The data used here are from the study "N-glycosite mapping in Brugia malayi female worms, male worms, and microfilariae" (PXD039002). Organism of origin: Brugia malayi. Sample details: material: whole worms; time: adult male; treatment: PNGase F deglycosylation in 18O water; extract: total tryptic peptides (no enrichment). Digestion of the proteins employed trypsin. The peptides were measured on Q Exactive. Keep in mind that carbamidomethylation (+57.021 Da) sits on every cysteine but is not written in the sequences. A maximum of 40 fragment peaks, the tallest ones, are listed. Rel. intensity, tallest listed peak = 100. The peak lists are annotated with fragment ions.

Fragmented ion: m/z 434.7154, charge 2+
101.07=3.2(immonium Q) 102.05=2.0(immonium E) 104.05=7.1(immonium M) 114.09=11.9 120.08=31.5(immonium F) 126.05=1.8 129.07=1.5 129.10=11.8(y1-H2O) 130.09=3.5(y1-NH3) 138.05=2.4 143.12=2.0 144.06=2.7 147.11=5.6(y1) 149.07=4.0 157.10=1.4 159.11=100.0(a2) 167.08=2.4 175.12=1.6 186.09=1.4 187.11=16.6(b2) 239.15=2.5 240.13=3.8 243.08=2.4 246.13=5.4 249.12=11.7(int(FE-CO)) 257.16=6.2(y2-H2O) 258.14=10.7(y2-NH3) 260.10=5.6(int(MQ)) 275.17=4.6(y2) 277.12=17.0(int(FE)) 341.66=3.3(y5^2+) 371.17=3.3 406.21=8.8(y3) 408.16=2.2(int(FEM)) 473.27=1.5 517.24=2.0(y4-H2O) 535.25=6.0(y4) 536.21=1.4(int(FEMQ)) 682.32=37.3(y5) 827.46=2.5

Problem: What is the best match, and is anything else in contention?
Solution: {"SVFEMQK": "almost certain"}

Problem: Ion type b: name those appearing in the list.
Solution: b2.

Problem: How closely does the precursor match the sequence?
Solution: The error is +0.2 ppm relative to the theoretical m/z of 434.7153.

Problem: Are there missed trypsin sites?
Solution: No missed sites.

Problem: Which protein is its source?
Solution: Myosin heavy chain (Q04009), residues 1529 to 1535; the same sequence is also encoded elsewhere (other genes: 3).